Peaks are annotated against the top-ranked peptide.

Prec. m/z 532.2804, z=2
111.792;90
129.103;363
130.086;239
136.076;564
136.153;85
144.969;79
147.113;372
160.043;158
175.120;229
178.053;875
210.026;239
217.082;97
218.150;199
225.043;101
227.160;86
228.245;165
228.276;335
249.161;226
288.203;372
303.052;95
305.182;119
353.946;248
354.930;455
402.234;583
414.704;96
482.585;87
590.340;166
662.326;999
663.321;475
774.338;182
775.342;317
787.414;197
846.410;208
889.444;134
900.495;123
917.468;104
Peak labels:
m/z 147.113: y1 +K
m/z 218.150: y2 +A
m/z 305.182: y3 +S
m/z 402.234: y4 +P
m/z 787.414: y7 +NRD
m/z 900.495: y8 +L
m/z 662.326: b5
m/z 846.410: b7 +PS
m/z 129.103: y1-H2O
m/z 130.086: y1-NH3
m/z 414.704: b7-H2O(2+)
m/z 249.161: a2
m/z 136.076: imm Y
Hits: {"YLNRDPSAK": "99%"}
Chemical formula: C46H74N14O15 | Theoretical neutral mass: 1062.5458 Da | Error: +0.4 ppm | Bonds covered: 6 of 8 | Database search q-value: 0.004 | Residues whose order the peaks leave open: N3-D5

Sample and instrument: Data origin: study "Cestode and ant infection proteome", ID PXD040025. Taxonomy: Temnothorax nylanderi. Proteolysis: trypsin. Which instrument and fragmentation? Q Exactive HF and HCD.